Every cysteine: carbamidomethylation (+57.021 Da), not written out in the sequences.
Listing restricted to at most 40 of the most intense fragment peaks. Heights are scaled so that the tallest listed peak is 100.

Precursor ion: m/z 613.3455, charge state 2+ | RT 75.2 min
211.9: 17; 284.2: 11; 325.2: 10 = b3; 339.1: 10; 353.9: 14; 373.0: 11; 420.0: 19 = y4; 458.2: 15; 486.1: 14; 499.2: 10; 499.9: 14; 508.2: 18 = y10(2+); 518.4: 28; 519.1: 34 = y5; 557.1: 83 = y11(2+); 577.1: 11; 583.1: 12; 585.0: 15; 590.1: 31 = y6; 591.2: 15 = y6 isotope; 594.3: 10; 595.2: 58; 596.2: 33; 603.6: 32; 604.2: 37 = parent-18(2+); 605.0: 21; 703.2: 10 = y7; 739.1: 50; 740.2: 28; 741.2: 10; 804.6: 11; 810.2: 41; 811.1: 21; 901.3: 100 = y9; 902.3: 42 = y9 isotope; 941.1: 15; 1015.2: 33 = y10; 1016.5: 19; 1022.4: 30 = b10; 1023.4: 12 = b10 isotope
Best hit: LPNPTLAVTDGK
Estimated confidence: 0.99
Theoretical neutral mass: 1224.6714 Da; Error: +4.1 ppm; Intensity explained: 47%; Bond coverage: 8 of 11; Protein's organism: Escherichia coli; Measured neutral mass: 1224.676 Da

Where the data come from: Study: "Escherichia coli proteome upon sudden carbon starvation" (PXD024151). organism=Escherichia coli. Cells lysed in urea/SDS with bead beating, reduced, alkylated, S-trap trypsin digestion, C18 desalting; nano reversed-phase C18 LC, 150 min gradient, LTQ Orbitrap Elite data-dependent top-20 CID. Conditions of this sample: material: cells. The proteins had been digested by trypsin. How were the spectra acquired? On LTQ Orbitrap Elite, using CID. Low-resolution MS/MS; allow 0.5 m/z on fragment masses.